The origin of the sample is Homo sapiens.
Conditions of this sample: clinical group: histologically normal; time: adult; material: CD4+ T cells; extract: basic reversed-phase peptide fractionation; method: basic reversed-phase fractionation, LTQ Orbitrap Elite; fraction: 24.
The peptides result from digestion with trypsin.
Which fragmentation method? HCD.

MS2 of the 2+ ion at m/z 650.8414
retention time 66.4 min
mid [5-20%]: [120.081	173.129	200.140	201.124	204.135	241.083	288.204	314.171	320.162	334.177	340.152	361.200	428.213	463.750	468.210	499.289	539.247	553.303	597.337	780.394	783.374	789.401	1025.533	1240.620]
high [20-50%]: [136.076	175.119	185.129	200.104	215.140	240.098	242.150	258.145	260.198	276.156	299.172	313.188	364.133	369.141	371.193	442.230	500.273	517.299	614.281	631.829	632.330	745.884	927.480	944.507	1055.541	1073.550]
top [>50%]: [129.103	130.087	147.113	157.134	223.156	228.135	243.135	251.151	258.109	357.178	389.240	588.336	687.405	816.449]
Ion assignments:
147.11,y1
276.16,y2
389.24,y3
517.30,y4
588.34,y5
687.41,y6
816.45,y7
944.51,y8
1073.55,y9
228.14,b2
357.18,b3
614.28,b5
1025.53,b9
129.10,y1-H2O
130.09,y1-NH3
258.15,y2-H2O
499.29,y4-H2O
500.27,y4-NH3
927.48,y8-NH3
463.75,y8-H2O^2
1055.54,y9-H2O
468.21,b4-NH3
200.14,a2
200.10,int AQ
215.14,int LE-CO
240.10,int EQ-H2O
242.15,int QL
243.14,int LE
258.11,int EQ
299.17,int VAQ
313.19,int AQL
371.19,int LEQ
428.21,int QEVA
442.23,int AQLE
Assignment: [+43.0058]-ALEQEVAQLEK (confident, 99%)
Elemental formula: C55H93N15O21 | Error: +0.9 ppm | Taxon: Homo sapiens | Stretches of unproven order: A1-L2